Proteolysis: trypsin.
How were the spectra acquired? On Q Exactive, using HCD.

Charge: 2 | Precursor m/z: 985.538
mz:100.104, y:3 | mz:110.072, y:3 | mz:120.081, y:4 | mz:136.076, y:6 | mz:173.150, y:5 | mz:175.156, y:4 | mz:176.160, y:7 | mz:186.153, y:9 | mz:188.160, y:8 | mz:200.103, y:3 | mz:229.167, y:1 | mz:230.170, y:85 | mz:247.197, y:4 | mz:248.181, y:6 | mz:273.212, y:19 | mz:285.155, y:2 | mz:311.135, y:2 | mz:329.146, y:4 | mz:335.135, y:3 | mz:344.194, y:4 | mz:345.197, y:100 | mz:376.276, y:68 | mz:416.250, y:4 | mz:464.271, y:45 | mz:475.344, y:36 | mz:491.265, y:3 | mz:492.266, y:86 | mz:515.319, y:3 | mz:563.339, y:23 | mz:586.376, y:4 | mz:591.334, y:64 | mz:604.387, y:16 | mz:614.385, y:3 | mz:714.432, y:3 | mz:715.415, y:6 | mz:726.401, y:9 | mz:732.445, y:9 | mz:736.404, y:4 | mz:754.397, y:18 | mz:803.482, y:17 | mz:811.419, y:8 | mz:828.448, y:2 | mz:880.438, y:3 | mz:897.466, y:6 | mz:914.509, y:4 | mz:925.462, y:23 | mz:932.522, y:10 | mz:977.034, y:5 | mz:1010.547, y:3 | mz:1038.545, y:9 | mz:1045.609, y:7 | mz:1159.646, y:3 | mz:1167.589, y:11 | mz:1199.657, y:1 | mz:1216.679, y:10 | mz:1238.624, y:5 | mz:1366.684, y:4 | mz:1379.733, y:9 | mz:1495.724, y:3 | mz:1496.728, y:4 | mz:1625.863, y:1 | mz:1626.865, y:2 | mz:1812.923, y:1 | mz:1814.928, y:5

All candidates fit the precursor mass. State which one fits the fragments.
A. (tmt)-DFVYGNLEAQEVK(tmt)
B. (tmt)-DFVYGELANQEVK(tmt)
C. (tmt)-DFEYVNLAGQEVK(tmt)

Select A ((tmt)-DFVYGNLEAQEVK(tmt)).

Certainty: 99%
Labelled peaks:
b1: 345.197
b2: 492.266
tag ion: 230.170
y1: 376.276
b3: 591.334
a2: 464.271
y2: 475.344
b6: 925.462
a3: 563.339
b4: 754.397
y5: 803.482
y3: 604.387
b8: 1167.589
y9: 1216.679
y6: 932.522
b7: 1038.545
y10: 1379.733
y4: 732.445
a4: 726.401
b5: 811.419
y7: 1045.609
y4-NH3: 715.415
a6: 897.466
immonium Y: 136.076
b9: 1238.624
y3-H2O: 586.376
immonium F: 120.081
b11 iso1: 1496.728
b10: 1366.684
y6-H2O: 914.509
internal EAQ: 329.146
b11: 1495.724
y8: 1159.646
a7: 1010.547
y4-H2O: 714.432
internal YGN: 335.135
internal AQ: 200.103
y12 iso1: 1626.865
internal GNL: 285.155
internal EAQ-H2O: 311.135
y9-NH3: 1199.657
y12: 1625.863